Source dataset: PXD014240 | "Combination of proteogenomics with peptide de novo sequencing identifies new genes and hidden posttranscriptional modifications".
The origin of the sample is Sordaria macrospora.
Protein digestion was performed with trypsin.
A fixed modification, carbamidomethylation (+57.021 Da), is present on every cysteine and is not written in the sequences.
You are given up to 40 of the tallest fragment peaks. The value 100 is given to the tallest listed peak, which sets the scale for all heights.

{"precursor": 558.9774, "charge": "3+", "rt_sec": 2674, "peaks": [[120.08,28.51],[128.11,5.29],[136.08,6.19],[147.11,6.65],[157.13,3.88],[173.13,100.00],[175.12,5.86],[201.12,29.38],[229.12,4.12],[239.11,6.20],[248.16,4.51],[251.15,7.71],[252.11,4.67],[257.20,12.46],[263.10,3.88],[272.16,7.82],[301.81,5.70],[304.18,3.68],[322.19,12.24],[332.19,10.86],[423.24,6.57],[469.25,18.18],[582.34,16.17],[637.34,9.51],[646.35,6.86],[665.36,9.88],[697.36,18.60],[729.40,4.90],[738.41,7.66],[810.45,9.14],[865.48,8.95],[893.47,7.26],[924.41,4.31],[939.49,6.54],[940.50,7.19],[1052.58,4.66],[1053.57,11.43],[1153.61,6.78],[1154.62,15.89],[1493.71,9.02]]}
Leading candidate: SIALHTLEIDIHNAK [99%]
Share of listed intensity explained: 62%
Source protein: Aminopeptidase (SMACR_00380, A0A8S8ZP02)
Location: 154-168
Organism: Sordaria macrospora
Observed mass: 1673.910 Da
Ion assignments: 147.11 = y1; 173.13 = a2; 201.12 = b2; 229.12 = internal-ID; 239.11 = internal-HT; 251.15 = internal-LH; 252.11 = internal-HN; 272.16 = b3; 322.19 = internal-ALH; 332.19 = y3; 423.24 = internal-ALHT; 469.25 = y4; 582.34 = y5; 697.36 = y6; 810.45 = y7; 865.48 = b8; 939.49 = y8; 1052.58 = y9; 1153.61 = y10